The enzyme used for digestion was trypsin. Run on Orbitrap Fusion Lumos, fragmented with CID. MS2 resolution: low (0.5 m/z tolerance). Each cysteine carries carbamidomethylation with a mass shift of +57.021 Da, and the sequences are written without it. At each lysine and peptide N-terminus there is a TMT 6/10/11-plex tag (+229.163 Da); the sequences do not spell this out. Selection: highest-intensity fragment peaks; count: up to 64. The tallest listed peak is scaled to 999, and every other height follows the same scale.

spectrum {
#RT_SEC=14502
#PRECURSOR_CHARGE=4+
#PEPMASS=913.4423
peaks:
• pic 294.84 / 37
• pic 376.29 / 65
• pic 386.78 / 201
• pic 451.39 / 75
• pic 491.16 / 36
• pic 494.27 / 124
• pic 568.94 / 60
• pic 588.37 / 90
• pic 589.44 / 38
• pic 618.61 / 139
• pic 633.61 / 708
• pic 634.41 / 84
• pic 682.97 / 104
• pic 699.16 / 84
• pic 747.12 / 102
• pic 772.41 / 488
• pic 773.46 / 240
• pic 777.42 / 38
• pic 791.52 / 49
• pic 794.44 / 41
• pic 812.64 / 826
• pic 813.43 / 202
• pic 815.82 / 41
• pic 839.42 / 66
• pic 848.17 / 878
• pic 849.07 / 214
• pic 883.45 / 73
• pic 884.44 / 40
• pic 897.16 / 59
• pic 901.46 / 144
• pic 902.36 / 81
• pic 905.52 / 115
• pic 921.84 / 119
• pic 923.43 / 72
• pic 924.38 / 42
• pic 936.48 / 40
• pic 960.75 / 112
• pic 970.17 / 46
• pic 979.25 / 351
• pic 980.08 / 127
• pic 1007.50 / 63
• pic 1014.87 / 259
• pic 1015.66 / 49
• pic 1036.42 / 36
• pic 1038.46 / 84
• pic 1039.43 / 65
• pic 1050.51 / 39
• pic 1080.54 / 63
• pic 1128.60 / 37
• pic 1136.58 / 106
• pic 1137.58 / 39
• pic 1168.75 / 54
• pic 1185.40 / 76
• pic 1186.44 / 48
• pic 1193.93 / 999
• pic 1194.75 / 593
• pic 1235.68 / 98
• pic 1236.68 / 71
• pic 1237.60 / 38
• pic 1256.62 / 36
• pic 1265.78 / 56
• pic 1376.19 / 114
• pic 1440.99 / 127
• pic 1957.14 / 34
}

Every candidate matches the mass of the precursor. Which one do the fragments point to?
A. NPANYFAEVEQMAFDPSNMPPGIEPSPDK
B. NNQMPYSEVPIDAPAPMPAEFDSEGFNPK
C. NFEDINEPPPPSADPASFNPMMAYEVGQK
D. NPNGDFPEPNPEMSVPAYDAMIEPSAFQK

A, that is, NPANYFAEVEQMAFDPSNMPPGIEPSPDK. Matched ions (b and y): 21 for A, 5 for B, 5 for C and 1 for D.

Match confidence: 0.99
Fragment annotation: 1193.93 b19 2+, 848.17 y14 2+, 812.64 b12 2+, 633.61 y10 2+, 772.41 y5, 979.25 y16 2+ or b15 2+, 1014.87 y17 2+, 773.46 y5 13C, 386.78 y5 2+, 901.46 y6, 618.61 b9 2+, 494.27 b3-H2O, 921.84 b14 2+, 905.52 y15 2+, 1136.58 b8, 682.97 b10 2+, 747.12 b11 2+ or y12-H2O 2+, 1235.68 b9, 588.37 y3, 699.16 y11 2+, 902.36 y6 13C, 451.39 y6 2+, 883.45 y6-H2O, 1236.68 b9 13C, 376.29 y1, 1007.50 b7, 1265.78 y10, 1168.75 y9, 936.48 b6, 1137.58 b8 13C, 589.44 y3 13C, 294.84 y3 2+